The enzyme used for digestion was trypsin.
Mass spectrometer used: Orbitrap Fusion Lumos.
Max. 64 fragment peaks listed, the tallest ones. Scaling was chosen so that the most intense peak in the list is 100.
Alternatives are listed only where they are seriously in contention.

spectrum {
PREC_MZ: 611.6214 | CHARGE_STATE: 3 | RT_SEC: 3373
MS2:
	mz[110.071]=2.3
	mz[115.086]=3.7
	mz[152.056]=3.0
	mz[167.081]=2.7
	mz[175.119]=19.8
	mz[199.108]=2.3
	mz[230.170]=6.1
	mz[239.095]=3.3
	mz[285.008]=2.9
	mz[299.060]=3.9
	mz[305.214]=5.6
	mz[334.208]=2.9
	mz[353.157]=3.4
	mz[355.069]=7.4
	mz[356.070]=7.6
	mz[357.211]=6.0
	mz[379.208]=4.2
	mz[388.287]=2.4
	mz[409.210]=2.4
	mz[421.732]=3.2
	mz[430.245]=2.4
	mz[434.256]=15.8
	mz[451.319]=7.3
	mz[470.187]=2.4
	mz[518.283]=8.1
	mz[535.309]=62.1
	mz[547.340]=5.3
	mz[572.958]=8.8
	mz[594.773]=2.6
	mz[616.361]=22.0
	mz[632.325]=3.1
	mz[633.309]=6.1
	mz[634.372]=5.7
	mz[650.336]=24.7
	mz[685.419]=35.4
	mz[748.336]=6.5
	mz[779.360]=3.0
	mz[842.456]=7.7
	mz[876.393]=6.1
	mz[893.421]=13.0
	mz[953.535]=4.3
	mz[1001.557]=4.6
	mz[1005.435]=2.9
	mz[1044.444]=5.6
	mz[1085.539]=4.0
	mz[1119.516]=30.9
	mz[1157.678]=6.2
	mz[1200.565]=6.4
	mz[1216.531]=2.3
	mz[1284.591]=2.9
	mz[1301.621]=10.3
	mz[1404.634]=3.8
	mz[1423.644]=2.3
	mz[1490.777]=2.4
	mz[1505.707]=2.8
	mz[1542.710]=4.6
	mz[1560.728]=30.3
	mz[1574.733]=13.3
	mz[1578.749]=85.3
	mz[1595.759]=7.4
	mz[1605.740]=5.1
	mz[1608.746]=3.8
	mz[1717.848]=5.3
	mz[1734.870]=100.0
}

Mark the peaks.
- y(1), 175.119
- y(4), 535.309
- y(5), 650.336
- y(7), 893.421
- y(9), 1119.516
- b(1), 434.256
- b(2), 547.340
- y(4)-NH3, 518.283
- y(5)-H2O, 632.325
- y(5)-NH3, 633.309
- y(6)-NH3, 748.336
- y(7)-NH3, 876.393
- y(8)-NH3, 1005.435
- y(10)-H3PO4++, 594.773
- y(11)-H3PO4, 1301.621
- b(3)-H3PO4, 616.361
- b(5)-H3PO4, 842.456
- b(7)-H3PO4, 1085.539
- b(8)-H3PO4, 1200.565
- PEQD internal, 470.187
- intact tag, 305.214

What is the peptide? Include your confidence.
[TMTpro]-ELS[Phospho]PEQDDGFRR
Estimated probability: 99%

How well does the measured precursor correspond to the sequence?
Calc. m/z 611.6215, error -0.2 ppm.